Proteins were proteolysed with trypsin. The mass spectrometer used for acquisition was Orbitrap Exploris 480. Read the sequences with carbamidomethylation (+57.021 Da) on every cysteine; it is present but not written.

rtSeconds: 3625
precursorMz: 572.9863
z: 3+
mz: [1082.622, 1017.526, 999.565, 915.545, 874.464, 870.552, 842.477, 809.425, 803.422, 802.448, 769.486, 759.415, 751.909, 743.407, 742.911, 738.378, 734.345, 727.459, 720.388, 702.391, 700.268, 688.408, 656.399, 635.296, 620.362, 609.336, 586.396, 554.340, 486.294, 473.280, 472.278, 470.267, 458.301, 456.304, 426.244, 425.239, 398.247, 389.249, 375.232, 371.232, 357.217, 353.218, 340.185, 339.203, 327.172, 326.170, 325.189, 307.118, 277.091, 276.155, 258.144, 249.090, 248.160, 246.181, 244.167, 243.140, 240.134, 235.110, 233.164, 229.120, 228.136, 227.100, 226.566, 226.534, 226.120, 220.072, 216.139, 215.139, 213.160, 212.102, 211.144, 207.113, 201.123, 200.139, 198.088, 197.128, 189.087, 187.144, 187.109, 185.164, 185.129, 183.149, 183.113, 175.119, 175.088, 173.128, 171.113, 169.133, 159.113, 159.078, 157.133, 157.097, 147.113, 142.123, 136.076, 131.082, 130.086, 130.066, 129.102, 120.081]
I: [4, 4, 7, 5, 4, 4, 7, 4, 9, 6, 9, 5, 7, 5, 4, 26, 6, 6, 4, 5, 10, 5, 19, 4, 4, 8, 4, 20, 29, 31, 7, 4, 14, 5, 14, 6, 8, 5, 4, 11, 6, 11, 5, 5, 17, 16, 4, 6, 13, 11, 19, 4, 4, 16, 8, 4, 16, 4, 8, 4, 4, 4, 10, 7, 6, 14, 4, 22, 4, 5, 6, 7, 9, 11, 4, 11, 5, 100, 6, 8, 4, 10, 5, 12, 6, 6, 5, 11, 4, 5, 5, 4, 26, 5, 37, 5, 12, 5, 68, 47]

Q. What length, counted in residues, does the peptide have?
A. The peptide has 15 residues.

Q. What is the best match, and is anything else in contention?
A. TIEKVM[+15.9949]ETLGLPIEK
Assignment confidence: near certain, 99%

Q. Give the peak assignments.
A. 129.10 is y1-H2O; 130.07 is y2-NH3 2+; 130.09 is y1-NH3; 147.11 is y1; 187.14 is a2; 197.13 is b2-H2O; 215.14 is b2; 258.14 is y2-H2O; 276.16 is y2; 326.17 is b3-H2O; 340.19 is internal PIE; 371.23 is y3-H2O; 472.28 is b4; 486.29 is y4; 656.40 is y6; 742.91 is y13-H2O 2+; 743.41 is y13-H2O 2+ iso1; 751.91 is y13 2+; 769.49 is y7; 999.57 is y9

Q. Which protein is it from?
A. 3-oxoacyl-(Acyl-carrier-protein) synthase III (Ferpe_0636, H9UB72), residues 258 to 272.

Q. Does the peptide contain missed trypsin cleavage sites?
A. Cleavage was missed after K4, for a total of 1.

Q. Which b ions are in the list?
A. b2 and b4.